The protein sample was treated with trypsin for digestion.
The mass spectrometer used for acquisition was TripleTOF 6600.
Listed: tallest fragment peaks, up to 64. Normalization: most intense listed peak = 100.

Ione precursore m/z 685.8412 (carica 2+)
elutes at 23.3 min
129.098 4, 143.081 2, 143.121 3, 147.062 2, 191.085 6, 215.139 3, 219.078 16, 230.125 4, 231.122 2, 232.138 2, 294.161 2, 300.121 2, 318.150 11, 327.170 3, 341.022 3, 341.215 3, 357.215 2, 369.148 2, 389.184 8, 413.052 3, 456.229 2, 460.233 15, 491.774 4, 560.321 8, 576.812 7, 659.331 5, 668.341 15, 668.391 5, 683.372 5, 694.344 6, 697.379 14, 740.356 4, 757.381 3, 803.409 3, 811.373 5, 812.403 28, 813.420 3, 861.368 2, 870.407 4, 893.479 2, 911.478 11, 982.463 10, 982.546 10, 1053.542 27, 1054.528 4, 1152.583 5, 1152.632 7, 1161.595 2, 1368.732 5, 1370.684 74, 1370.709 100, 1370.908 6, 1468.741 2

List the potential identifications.
1. SMVAAVDHNLTGR: 99%

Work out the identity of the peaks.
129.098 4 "unknown", 143.081 2 "unknown", 143.121 3 "unknown", 147.062 2 "unknown", 191.085 6 "a2", 215.139 3 "unknown", 219.078 16 "b2", 230.125 4 "unknown", 231.122 2 "unknown", 232.138 2 "y2", 294.161 2 "unknown", 300.121 2 "unknown", 318.150 11 "b3", 327.170 3 "unknown", 341.022 3 "unknown", 341.215 3 "unknown", 357.215 2 "unknown", 369.148 2 "unknown", 389.184 8 "b4", 413.052 3 "unknown", 456.229 2 "unknown", 460.233 15 "unknown", 491.774 4 "unknown", 560.321 8 "y5", 576.812 7 "y11^2+", 659.331 5 "unknown", 668.341 15 "unknown", 668.391 5 "unknown", 683.372 5 "unknown", 694.344 6 "unknown", 697.379 14 "y6", 740.356 4 "unknown", 757.381 3 "unknown", 803.409 3 "unknown", 811.373 5 "b8", 812.403 28 "y7", 813.420 3 "unknown", 861.368 2 "unknown", 870.407 4 "unknown", 893.479 2 "unknown", 911.478 11 "y8", 982.463 10 "unknown", 982.546 10 "unknown", 1053.542 27 "y10", 1054.528 4 "unknown", 1152.583 5 "unknown", 1152.632 7 "y11", 1161.595 2 "unknown", 1368.732 5 "unknown", 1370.684 74 "p", 1370.709 100 "unknown", 1370.908 6 "unknown", 1468.741 2 "unknown"

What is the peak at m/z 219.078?
The annotation at m/z 219.078 is b2, which stands for the first 2 residues (SM), charge 1+.

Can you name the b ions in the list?
b2, b3, b4 and b8.

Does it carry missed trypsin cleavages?
Zero.

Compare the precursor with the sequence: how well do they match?
Calculation gives m/z 685.8459, hence an error of -6.8 ppm.